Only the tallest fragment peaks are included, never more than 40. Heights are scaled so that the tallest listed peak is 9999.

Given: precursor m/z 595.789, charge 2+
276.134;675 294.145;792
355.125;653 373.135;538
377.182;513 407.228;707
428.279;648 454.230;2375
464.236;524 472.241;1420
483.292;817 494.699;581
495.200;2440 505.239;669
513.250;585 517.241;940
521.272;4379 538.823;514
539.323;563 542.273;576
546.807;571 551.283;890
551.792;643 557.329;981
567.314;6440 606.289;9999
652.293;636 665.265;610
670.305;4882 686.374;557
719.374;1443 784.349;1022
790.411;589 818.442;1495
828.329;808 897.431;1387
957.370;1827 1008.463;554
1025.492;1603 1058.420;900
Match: EENPSLNIQF 99%
Modifications: none; Monoisotopic mass: 1189.5615 Da; Backbone bonds with an ion: 5 of 9; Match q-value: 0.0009; Taxon: Homo sapiens; Observed mass: 1189.563 Da; Residues the ladder does not order: E1-N3, P4-L6
Fragment ions: b6 670.31; y4 521.27; b9 1025.49; y7 818.44; b8 897.43; b7 784.35; y2 294.15; y3 407.23; y2-H2O 276.13; b3-H2O 355.13; b6-H2O 652.29; b9-NH3 1008.46; b3 373.14

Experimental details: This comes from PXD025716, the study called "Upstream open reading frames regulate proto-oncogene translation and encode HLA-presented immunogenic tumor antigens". The sample is from Homo sapiens. The sample: material: CD34-enriched hematopoietic progenitor cells from mobilized blood; clinical group: benign (no hematological malignancy); extract: HLA class I peptides (W6/32 immunoaffinity); method: nano-LC-MS/MS, Orbitrap Fusion Lumos, CID, positive. Enzyme field: none; sample not digested. Fragmented using CID.